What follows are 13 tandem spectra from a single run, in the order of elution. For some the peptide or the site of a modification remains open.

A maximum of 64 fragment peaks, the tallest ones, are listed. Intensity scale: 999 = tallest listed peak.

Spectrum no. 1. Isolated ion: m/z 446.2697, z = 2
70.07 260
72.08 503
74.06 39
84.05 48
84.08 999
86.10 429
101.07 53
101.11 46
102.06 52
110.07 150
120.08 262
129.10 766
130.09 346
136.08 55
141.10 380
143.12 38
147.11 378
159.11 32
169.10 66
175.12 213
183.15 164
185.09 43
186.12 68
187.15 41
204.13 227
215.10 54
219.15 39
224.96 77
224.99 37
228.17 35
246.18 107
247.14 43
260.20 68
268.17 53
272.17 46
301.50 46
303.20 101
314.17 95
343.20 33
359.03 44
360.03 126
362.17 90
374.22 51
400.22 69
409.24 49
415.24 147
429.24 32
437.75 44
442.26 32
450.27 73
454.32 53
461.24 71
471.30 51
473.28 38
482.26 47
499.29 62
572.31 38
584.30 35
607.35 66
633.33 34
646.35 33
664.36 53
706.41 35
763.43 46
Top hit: (+57.02)-KVDVFVK
Match probability: 40%
Runners-up: K(+57.02)VDVFVK, 30%; something else, 30%
Fragment assignments, assuming the first: y1+ = 147.11; y2+ = 246.18; y5+ = 607.35; y6+ = 706.41; b1+ = 186.12; b3+ = 400.22; b4+ = 499.29; b5+ = 646.35; y1-H2O+ = 129.10; y1-NH3+ = 130.09; y2-H2O+ = 228.17; b2-NH3+ = 268.17; b4-NH3+ = 482.26; precursor-NH3++ = 437.75; internal-VDV = 314.17; internal-DVF = 362.17; internal-VDVF = 461.24; immonium V = 72.08; immonium K-NH3 = 84.08; immonium K = 101.11; immonium F = 120.08

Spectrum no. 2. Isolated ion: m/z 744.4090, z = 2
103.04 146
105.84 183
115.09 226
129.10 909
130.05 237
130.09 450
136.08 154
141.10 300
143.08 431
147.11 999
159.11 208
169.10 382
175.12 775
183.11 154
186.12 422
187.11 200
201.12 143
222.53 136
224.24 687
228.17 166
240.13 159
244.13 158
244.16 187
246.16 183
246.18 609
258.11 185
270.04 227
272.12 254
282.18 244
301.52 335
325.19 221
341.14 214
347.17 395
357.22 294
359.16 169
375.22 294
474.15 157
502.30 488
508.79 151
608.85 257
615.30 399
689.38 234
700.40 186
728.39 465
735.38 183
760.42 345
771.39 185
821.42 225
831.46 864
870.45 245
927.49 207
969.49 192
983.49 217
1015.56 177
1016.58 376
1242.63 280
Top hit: AAESLK(+57.02)AAGASVEVK
Match probability: 90%
Protein: Large ribosomal subunit protein bL12 (rplL, A0ABY6I9Y2)
Residues: 113-127
Fragment assignments: y1+ = 147.11; y2+ = 246.18; y3+ = 375.22; y7+ = 689.38; y8+ = 760.42; y9+ = 831.46; y10+ = 1016.58; y10++ = 508.79; y12++ = 608.85; b2+ = 143.08; b3+ = 272.12; b4+ = 359.16; b7+ = 728.39; b10+ = 927.49; b13+ = 1242.63; y1-H2O+ = 129.10; y1-NH3+ = 130.09; y2-H2O+ = 228.17; y3-H2O+ = 357.22; b4-H2O+ = 341.14; a2+ = 115.09; a3+ = 244.13; a7+ = 700.40; internal-SV-CO = 159.11; internal-SV-H2O = 169.10; internal-SL-H2O = 183.11; internal-SV = 187.11; internal-SL = 201.12

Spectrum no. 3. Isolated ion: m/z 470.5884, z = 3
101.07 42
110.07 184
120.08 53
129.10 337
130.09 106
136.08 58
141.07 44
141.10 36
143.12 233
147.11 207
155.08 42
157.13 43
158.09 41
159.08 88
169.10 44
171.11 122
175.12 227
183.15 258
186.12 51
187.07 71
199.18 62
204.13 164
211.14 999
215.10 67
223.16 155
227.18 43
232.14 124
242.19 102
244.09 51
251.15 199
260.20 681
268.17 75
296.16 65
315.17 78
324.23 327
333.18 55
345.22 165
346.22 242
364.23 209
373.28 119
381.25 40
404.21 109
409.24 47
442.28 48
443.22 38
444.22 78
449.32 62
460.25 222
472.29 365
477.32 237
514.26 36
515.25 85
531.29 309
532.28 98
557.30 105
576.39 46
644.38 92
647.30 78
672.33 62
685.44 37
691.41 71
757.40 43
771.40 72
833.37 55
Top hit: HILIVDADQAEGK isolated at M+1
Match probability: 99%
Protein: DsbA family protein (OGH68_06365, A0ABY6I556)
Residues: 117-129
Fragment assignments: y1+ = 147.11; y2+ = 204.13; y3+ = 333.18; y4+ = 404.21; y6+ = 647.30; y8+ = 833.37; b2+ = 251.15; b3+ = 364.23; b4+ = 477.32; b5+ = 576.39; b6+ = 691.41; y1-H2O+ = 129.10; y1-NH3+ = 130.09; y2-H2O+ = 186.12; y3-H2O+ = 315.17; y5-H2O+ = 514.26; y5-NH3+ = 515.25; b3-H2O+ = 346.22; a2+ = 223.16; a4+ = 449.32; immonium Q = 101.07; immonium H = 110.07

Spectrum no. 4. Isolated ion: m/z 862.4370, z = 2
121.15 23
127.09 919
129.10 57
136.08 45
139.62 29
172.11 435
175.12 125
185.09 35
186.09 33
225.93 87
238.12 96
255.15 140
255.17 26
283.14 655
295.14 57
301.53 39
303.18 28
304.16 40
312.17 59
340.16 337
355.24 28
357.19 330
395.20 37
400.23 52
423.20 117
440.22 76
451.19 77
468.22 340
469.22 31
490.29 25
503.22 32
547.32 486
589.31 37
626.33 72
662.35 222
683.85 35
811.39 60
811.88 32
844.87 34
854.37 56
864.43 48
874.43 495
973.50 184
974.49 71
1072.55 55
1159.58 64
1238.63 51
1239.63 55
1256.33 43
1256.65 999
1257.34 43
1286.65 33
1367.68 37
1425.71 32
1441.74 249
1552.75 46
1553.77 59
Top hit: (+57.02)-PQGQPSVVPDDGLTTR
Match probability: 75%
Runners-up: something else, 25%
Fragment assignments: y1+ = 175.12; y5+ = 547.32; y6+ = 662.35; y8+ = 874.43; y9+ = 973.50; y12+ = 1256.65; y14+ = 1441.74; b2+ = 283.14; b3+ = 340.16; b4+ = 468.22; y12-H2O+ = 1238.63; y12-NH3+ = 1239.63; y13-NH3+ = 1367.68; y13-H2O++ = 683.85; y15-NH3+ = 1552.75; b4-NH3+ = 451.19; a1+ = 127.09; a2+ = 255.15; a3+ = 312.17; a4+ = 440.22; internal-PS = 185.09; internal-QG = 186.09; y15-NH3+ 13C = 1553.77

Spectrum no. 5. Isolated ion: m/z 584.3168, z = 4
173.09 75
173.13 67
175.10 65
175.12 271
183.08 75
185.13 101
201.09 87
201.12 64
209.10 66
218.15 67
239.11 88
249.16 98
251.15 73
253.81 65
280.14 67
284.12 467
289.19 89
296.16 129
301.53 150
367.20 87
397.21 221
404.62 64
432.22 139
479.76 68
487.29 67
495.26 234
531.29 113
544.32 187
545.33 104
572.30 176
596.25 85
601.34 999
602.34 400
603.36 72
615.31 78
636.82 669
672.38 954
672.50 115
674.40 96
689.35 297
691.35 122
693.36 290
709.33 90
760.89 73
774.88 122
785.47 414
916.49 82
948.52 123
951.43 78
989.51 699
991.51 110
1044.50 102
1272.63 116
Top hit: HLRPVAEGEPGELYIAGGQLAR isolated at M+1
Match probability: 99%
Fragment assignments: y1+ = 175.12; y4+ = 487.29; y5+ = 544.32; y6+ = 601.34; y7+ = 672.38; y8+ = 785.47; y9+ = 948.52; b2+ = 251.15; b6+ = 674.40; b9+ = 989.51; b9++ = 495.26; b11++ = 572.30; b12+ = 1272.63; b12++ = 636.82; b13++ = 693.36; b14++ = 774.88; internal-AE-CO = 173.09; internal-AE-H2O = 183.08; internal-IA = 185.13; internal-AE = 201.09; internal-GEP = 284.12; internal-PVAE = 397.21

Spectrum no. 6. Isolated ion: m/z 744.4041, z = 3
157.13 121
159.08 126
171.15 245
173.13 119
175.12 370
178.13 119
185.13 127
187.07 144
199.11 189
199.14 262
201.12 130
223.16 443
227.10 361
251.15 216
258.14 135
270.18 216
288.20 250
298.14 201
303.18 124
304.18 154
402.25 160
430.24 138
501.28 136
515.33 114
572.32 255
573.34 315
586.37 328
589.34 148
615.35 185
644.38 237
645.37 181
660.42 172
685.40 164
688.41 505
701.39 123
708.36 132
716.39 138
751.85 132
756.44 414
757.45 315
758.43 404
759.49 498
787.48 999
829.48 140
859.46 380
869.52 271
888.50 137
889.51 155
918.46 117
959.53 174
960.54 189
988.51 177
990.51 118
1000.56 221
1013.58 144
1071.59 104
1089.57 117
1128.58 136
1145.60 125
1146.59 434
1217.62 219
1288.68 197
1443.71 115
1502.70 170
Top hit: RLVGYVVPEAGTETGDALVQR isolated at M+1
Match probability: 99%
Fragment assignments: y1+ = 175.12; y2+ = 303.18; y3+ = 402.25; y4+ = 515.33; y5+ = 586.37; y6+ = 701.39; y7+ = 758.43; y8+ = 859.46; y8++ = 430.24; y9+ = 988.51; y10+ = 1089.57; y11+ = 1146.59; y12+ = 1217.62; y14+ = 1443.71; b5+ = 589.34; b6+ = 688.41; b7+ = 787.48; b9+ = 1013.58; y11-H2O+ = 1128.58; b5-NH3+ = 572.32; a6+ = 660.42; a7+ = 759.49; internal-LVG = 270.18; internal-PEA = 298.14

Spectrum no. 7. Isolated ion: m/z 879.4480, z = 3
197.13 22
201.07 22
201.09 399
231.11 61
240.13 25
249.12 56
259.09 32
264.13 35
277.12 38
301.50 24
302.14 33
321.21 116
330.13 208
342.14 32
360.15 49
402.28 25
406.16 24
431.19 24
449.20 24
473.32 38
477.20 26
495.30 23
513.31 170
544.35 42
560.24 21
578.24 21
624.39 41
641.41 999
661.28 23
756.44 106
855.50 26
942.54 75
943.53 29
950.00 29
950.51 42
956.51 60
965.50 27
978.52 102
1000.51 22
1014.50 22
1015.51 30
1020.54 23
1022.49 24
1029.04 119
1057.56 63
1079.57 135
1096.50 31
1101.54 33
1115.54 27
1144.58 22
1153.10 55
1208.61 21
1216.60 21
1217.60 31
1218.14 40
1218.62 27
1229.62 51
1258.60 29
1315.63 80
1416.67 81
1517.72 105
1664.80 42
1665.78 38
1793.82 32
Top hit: AEEFTTGGFRPVIGDDSVDPAAVRK isolated at M+2
Match probability: 99%
Fragment assignments: y3+ = 402.28; y4+ = 473.32; y5+ = 544.35; y6+ = 641.41; y6++ = 321.21; y7+ = 756.44; y8+ = 855.50; y9+ = 942.54; y10+ = 1057.56; y12+ = 1229.62; y18++ = 950.00; y19++ = 978.52; y20++ = 1029.04; y21++ = 1079.57; y22++ = 1153.10; b2+ = 201.09; b3+ = 330.13; b4+ = 477.20; b5+ = 578.24; b10+ = 1096.50; y6-NH3+ = 624.39; y20-NH3++ = 1020.54; y22-NH3++ = 1144.58; y23-H2O++ = 1208.61; b5-H2O+ = 560.24; b6-H2O+ = 661.28; a3+ = 302.14; a4+ = 449.20; internal-PV = 197.13; internal-FT-H2O = 231.11; internal-PAA = 240.13; internal-FT = 249.12; internal-EE = 259.09; internal-EF = 277.12; internal-EEF = 406.16; internal-PAAVR = 495.30; y18++ 13C = 950.51

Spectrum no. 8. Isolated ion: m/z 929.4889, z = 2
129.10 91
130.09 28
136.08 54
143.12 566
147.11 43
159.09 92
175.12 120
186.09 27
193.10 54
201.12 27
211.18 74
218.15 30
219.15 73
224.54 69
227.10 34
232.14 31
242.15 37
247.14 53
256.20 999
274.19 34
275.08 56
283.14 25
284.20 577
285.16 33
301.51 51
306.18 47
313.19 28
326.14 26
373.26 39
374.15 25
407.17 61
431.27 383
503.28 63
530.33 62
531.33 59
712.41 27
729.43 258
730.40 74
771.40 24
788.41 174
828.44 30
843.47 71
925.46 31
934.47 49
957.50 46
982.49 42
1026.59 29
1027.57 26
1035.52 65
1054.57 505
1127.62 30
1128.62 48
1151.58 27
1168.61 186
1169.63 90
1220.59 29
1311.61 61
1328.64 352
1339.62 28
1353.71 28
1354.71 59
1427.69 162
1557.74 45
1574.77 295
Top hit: (+57.02)-LIFVC(+57.02)NPNNPTGTVVR
Match probability: 70%
Runners-up: something else, 30%
Fragment assignments: y1+ = 175.12; y2+ = 274.19; y3+ = 373.26; y5+ = 531.33; y7+ = 729.43; y8+ = 843.47; y9+ = 957.50; y10+ = 1054.57; y11+ = 1168.61; y12+ = 1328.64; y13+ = 1427.69; y14+ = 1574.77; b2+ = 284.20; b3+ = 431.27; b4+ = 530.33; y7-NH3+ = 712.41; y11-NH3+ = 1151.58; y12-NH3+ = 1311.61; y14-NH3+ = 1557.74; a1+ = 143.12; a2+ = 256.20; internal-TV = 201.12; internal-FV-CO = 219.15; internal-FV = 247.14; internal-C(+57.02)N = 275.08; internal-NPN = 326.14; internal-FVC(+57.02) = 407.17

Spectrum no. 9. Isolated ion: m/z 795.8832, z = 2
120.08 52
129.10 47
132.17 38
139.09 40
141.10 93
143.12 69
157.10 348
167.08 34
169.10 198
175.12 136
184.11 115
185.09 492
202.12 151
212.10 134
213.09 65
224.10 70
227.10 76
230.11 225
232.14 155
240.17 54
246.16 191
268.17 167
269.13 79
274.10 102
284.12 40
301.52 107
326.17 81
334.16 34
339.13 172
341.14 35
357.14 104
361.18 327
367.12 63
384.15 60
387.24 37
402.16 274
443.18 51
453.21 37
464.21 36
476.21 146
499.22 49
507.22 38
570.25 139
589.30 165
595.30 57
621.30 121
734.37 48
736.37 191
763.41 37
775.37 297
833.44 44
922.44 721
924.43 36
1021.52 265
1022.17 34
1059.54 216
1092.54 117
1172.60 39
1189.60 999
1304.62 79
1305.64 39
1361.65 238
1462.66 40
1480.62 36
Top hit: (+57.02)-ATGDPAVFWLDEGR
Match probability: 70%
Runners-up: something else, 30%
Fragment assignments: y1+ = 175.12; y2+ = 232.14; y3+ = 361.18; y4+ = 476.21; y5+ = 589.30; y6+ = 775.37; y7+ = 922.44; y8+ = 1021.52; y9+ = 1092.54; y10+ = 1189.60; y10++ = 595.30; y11+ = 1304.62; y12+ = 1361.65; b2+ = 230.11; b4+ = 402.16; b5+ = 499.22; b6+ = 570.25; y7-NH3++ = 453.21; b2-H2O+ = 212.10; b3-H2O+ = 269.13; b4-H2O+ = 384.15; a2+ = 202.12; internal-PA-CO = 141.10; internal-PA = 169.10; internal-DP-CO = 185.09; internal-DP = 213.09; internal-PAV = 268.17; internal-TGD = 274.10; internal-DPA = 284.12; internal-FW = 334.16; internal-GDPA = 341.14; immonium F = 120.08

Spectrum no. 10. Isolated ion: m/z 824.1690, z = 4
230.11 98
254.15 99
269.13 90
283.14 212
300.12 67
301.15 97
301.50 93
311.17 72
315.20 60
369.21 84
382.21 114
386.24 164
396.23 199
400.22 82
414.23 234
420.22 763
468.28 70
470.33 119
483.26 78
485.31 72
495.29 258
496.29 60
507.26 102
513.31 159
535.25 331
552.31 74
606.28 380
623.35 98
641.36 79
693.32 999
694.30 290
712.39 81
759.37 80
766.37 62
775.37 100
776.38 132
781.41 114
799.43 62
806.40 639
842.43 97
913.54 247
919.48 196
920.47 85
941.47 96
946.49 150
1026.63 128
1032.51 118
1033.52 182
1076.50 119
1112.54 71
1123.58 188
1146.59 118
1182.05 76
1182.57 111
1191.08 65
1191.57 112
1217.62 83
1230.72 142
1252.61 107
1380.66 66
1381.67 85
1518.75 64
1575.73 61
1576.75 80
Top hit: AGTALVGAASIGTAGTLAYEHQEGFILSADGSTR isolated at M+1
Match probability: 98%
Fragment assignments: y4+ = 420.22; y5+ = 535.25; y6+ = 606.28; y7+ = 693.32; y8+ = 806.40; y9+ = 919.48; y11+ = 1123.58; y12+ = 1252.61; y13+ = 1380.66; y14++ = 759.37; y20++ = 1076.50; y22+++ = 775.37; y23++ = 1191.08; b3+ = 230.11; b4+ = 301.15; b5+ = 414.23; b6+ = 513.31; b8+ = 641.36; b9+ = 712.39; b10+ = 799.43; y23-H2O++ = 1182.05; y23-NH3++ = 1182.57; y28-H2O++ = 1381.67; b4-H2O+ = 283.14; b5-H2O+ = 396.23; b6-H2O+ = 495.29; b7-H2O+ = 552.31; b8-H2O+ = 623.35; b10-H2O+ = 781.41; a5+ = 386.24; a6+ = 485.31

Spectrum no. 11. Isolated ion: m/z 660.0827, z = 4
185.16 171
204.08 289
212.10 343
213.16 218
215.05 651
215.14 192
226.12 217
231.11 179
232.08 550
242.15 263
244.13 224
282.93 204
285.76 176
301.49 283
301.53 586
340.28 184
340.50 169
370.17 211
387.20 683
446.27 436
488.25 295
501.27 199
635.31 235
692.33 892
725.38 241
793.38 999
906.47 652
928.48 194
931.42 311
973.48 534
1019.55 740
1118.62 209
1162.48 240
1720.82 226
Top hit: AC(+57.02)ADTGRDVSELDKVLLTGFTPDR isolated at M+1
Match probability: 90%
Fragment assignments: y3+ = 387.20; y4+ = 488.25; y5+ = 635.31; y6+ = 692.33; y7+ = 793.38; y8+ = 906.47; y9+ = 1019.55; y10+ = 1118.62; b2+ = 232.08; b11+ = 1162.48; y3-NH3+ = 370.17; y9-H2O++ = 501.27; a2+ = 204.08; internal-VL = 213.16; internal-LT = 215.14; internal-DK = 244.13

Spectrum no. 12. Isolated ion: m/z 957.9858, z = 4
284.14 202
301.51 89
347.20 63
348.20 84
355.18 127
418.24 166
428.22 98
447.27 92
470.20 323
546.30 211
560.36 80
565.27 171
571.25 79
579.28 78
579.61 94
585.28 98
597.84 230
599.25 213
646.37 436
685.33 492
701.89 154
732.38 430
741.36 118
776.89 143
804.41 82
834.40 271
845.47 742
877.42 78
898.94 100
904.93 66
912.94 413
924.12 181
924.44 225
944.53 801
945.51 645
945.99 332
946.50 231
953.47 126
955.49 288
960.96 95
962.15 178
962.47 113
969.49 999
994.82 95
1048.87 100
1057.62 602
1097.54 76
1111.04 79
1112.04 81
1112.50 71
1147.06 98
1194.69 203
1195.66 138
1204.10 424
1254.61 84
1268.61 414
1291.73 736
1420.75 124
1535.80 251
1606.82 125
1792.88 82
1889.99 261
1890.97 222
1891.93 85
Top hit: RAAEAADC(+57.02)AGRPLAAANSALPWADEPHLVLWQAATR isolated at M+2
Match probability: 99%
Fragment assignments: y3+ = 347.20; y4+ = 418.24; y5+ = 546.30; y6+ = 732.38; y7+ = 845.47; y8+ = 944.53; y9+ = 1057.62; y10+ = 1194.69; y10++ = 597.84; y11+ = 1291.73; y11++ = 646.37; y12+ = 1420.75; y13+ = 1535.80; y14+ = 1606.82; y16+ = 1889.99; b4+ = 428.22; b7+ = 685.33; b11++ = 565.27; b15++ = 741.36; b16++ = 776.89; b18++ = 877.42; b18+++ = 585.28; b19++ = 912.94; b20++ = 969.49; b22++ = 1111.04; b24++ = 1204.10; b25++ = 1268.61; b27+++ = 924.12; b29+++ = 994.82; y12-H2O++ = 701.89; b11-NH3+ = 1112.50; b20-NH3++ = 960.96; internal-PW = 284.14; internal-PHL = 348.20; internal-PWA = 355.18; internal-PHLV = 447.27; internal-PWAD = 470.20; internal-PHLVL = 560.36; internal-PWADE = 599.25

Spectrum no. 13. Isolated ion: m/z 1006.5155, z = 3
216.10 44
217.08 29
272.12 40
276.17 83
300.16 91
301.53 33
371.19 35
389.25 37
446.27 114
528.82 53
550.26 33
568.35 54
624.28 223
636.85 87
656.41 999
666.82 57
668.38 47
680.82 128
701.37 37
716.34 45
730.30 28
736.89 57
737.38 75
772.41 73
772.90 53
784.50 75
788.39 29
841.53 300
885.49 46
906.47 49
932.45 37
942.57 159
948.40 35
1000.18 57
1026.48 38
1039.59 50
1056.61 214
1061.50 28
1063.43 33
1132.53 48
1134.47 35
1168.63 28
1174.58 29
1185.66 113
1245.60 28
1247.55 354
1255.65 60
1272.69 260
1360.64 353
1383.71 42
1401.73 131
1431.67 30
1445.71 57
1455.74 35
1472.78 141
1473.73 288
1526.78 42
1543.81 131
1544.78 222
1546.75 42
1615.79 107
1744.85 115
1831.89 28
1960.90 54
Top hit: IADAFEERAEDLIAAESENTGKPIGLTR isolated at M+1
Match probability: 50%
Runners-up: IADAFEERAEDLIAAESENTGKPLGLTR isolated at M+1, 50%
Fragment assignments, assuming the first: y2+ = 276.17; y3+ = 389.25; y4+ = 446.27; y6+ = 656.41; y7+ = 784.50; y8+ = 841.53; y9+ = 942.57; y10+ = 1056.61; y10++ = 528.82; y11+ = 1185.66; y12+ = 1272.69; y12++ = 636.85; y13+ = 1401.73; y13++ = 701.37; y14+ = 1472.78; y14++ = 736.89; y15+ = 1543.81; y15++ = 772.41; y17++ = 885.49; y25+++ = 906.47; b3+ = 300.16; b4+ = 371.19; b8+ = 932.45; b10+ = 1132.53; b11+ = 1247.55; b11++ = 624.28; b12+ = 1360.64; b12++ = 680.82; b13+ = 1473.73; b14+ = 1544.78; b15+ = 1615.79; b16+ = 1744.85; b17+ = 1831.89; b18+ = 1960.90; y10-NH3+ = 1039.59; y11-NH3+ = 1168.63; y13-H2O+ = 1383.71; precursor-H2O+++ = 1000.18; internal-NT = 216.10; internal-ES = 217.08; internal-AAE = 272.12

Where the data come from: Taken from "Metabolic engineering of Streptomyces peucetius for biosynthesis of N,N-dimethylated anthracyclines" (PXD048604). Sampled organism(s): Streptomyces peucetius subsp. caesius. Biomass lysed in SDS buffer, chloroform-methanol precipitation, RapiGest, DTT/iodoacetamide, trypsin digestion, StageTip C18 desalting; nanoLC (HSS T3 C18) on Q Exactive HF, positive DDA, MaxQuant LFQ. Proteins were cut into peptides with trypsin. Data were collected with HCD fragmentation on Q Exactive HF.